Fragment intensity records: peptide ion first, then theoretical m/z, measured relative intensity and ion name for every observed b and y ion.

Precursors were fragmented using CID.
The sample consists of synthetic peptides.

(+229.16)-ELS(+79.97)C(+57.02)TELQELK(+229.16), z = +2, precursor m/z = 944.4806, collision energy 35
> 859.545 100 (y5)
> 376.276 59 (y1)
> 1249.666 58 (y8)
> 489.360 42 (y2)
> 618.402 37 (y3)
> 900.374 34 (b5)
> 746.461 33 (y4)
> 472.297 27 (b2)
> 359.213 25 (b1)
> 988.588 22 (y6)
> 1512.685 17 (b10)
> 1089.635 16 (y7)
> 1270.559 16 (b8)
> 1399.601 14 (b9)
> 1416.664 14 (y9)
> 799.326 11 (b4)
> 1029.416 9 (b6)
> 1142.500 9 (b7)
> 1529.748 6 (y10)
> 639.295 5 (b3)
> 430.276 3 (y5^2)
> 545.321 2 (y7^2)
> 708.836 2 (y9^2)
> 765.378 2 (y10^2)

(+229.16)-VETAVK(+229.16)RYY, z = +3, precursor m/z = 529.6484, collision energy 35
> 565.332 100 (y7^2)
> 514.808 73 (y6^2)
> 630.366 57 (b4)
> 458.281 47 (b2)
> 543.850 43 (b6^2)
> 629.853 32 (y8^2)
> 429.755 15 (y4^2)
> 559.329 14 (b3)
> 729.434 14 (b5)
> 329.239 12 (b1)
> 345.145 11 (y2)
> 501.246 11 (y3)
> 479.290 8 (y5^2)
> 621.900 6 (b7^2)
> 703.432 6 (b8^2)
> 182.081 4 (y1)
> 858.503 2 (y4)
> 957.572 2 (y5)

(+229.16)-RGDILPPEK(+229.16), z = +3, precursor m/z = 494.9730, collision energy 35
> 350.216 100 (y4^2)
> 392.748 50 (b5^2)
> 279.664 35 (b3^2)
> 602.371 34 (y3)
> 699.424 34 (y4)
> 784.488 34 (b5)
> 441.274 32 (b6^2)
> 301.689 18 (y3^2)
> 336.206 13 (b4^2)
> 463.300 13 (y6^2)
> 376.276 10 (y1)
> 505.318 5 (y2)
> 554.322 5 (b8^2)
> 671.404 4 (b4)
> 925.592 4 (y6)
> 406.758 2 (y5^2)
> 558.320 2 (b3)
> 812.508 2 (y5)
> 386.271 1 (b1)